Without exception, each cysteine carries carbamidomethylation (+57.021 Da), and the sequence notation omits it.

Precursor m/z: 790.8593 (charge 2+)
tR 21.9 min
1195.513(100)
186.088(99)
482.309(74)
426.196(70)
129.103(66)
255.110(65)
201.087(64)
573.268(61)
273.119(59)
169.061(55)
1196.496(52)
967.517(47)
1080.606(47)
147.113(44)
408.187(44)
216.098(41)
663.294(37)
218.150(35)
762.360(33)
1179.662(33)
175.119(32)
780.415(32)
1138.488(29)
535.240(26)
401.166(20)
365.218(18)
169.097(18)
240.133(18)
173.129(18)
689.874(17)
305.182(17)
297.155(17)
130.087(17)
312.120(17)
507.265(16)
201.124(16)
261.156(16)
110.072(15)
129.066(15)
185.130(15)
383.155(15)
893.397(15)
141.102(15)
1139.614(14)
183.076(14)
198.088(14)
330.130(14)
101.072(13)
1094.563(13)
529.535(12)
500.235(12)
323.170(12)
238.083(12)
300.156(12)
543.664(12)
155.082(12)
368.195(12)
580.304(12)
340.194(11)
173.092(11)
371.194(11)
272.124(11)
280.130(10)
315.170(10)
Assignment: GQSLGGGMMVQDDSAK, 99%
Modifications: none | Chemical formula: C62H105N19O25S2 | Monoisotopic mass: 1579.6970 Da | Backbone bonds with an ion: 11 of 15 | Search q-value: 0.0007 | Observed mass: 1579.704 Da | Residues whose order the peaks leave open: G1-Q2, G6-M8
Fragment ions: 147.113 = y1, 218.150 = y2, 305.182 = y3, 535.240 = y5, 663.294 = y6, 762.360 = y7, 893.397 = y8, 1138.488 = y11, 1195.513 = y12, 186.088 = b2, 273.119 = b3, 129.103 = y1-H2O, 130.087 = y1-NH3, 201.124 = y2-NH3, 169.061 = b2-NH3, 255.110 = b3-H2O, 368.195 = b4-H2O, 426.196 = b5-NH3, 198.088 = int. QS-H2O, 216.098 = int. QS, 101.072 = imm Q

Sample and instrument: Digestion protease: trypsin. MS2 spectra: HCD, acquired on Q Exactive.